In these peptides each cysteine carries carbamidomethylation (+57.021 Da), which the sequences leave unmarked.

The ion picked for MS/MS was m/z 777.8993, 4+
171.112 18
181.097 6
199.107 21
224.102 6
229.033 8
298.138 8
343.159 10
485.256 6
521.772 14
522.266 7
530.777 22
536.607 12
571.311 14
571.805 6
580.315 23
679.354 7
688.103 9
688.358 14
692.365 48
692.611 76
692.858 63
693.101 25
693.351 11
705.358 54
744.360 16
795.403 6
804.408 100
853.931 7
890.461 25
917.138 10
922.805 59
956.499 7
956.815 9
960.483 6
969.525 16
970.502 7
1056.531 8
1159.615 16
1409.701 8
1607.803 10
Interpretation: GSPTPPGPRPTAGQTVPTPQQSPKPQEQSR
Confidence in the match: very likely
PTMs: none
Molecular formula: C132H214N42O45
Precursor error: -2.2 ppm
Cleavages seen: 9 of 29
Protein match: Protein piccolo (PCLO, Q9Y6V0)
Protein positions: 874-903
Species: Homo sapiens
Precursor neutral mass: 3107.568 Da
Assignments: y14++ = 804.408, b15-H2O++ = 692.858, y26+++ = 922.805, y12++ = 705.358, y25+++ = 890.461, internal-PRPTAG = 580.315, internal-PT = 199.107, internal-PT-CO = 171.112, y6 = 744.360, y14+++ = 536.607, b4 = 343.159, y14 = 1607.803, y12 = 1409.701, y9 = 1056.531, y15++ = 853.931, y27+++ = 956.499, internal-PT-H2O = 181.097, y14-H2O++ = 795.403, y8++ = 485.256, b3-H2O = 224.102

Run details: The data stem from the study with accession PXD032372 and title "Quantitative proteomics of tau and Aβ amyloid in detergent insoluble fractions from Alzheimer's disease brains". The sample was taken from Homo sapiens. Experimental condition: material: frontal cortex; clinical group: Alzheimer's disease. Peptides were generated by digestion with trypsin. MS instrument: Orbitrap Eclipse | fragmentation: HCD.